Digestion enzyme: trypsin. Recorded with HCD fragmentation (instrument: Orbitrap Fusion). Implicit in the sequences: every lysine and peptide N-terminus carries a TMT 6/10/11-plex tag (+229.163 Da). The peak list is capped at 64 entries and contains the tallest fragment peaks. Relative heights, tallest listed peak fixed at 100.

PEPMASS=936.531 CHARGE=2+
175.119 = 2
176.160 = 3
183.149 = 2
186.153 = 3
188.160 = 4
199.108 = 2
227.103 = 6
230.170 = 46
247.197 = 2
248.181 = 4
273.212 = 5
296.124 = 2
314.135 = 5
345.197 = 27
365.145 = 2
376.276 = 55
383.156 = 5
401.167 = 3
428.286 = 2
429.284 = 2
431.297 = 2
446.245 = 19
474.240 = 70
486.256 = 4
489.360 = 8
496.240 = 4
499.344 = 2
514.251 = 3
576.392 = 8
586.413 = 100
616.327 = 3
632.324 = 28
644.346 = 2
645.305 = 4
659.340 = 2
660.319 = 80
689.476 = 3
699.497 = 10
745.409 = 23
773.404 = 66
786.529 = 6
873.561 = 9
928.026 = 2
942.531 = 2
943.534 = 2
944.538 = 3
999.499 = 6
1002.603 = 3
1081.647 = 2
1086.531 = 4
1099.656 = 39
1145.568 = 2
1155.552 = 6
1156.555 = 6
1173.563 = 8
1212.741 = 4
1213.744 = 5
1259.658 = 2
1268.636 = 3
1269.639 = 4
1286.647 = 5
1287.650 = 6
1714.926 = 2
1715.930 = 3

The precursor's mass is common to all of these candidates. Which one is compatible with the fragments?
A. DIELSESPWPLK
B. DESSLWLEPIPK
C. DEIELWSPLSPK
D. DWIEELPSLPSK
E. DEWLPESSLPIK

DEWLPESSLPIK, choice E.

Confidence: very high
Ion assignments:
- PE-CO internal, 199.11
- PE internal, 227.10
- intact tag, 230.17
- PES-H2O internal, 296.12
- PES internal, 314.14
- b1, 345.20
- y1, 376.28
- PESS internal, 401.17
- a2, 446.25
- b2, 474.24
- y2, 489.36
- PESSL internal, 514.25
- y3, 586.41
- a3, 632.32
- b3, 660.32
- y4, 699.50
- a4, 745.41
- b4, 773.40
- y5, 786.53
- y6, 873.56
- b6, 999.50
- y7, 1002.60
- y8-H2O, 1081.65
- b7, 1086.53
- y8, 1099.66
- a8, 1145.57
- b8-H2O, 1155.55
- b8-H2O M+1, 1156.56
- b8, 1173.56
- y9, 1212.74
- y9 M+1, 1213.74
- b9-H2O, 1268.64
- b9-H2O M+1, 1269.64
- b9, 1286.65
- b9 M+1, 1287.65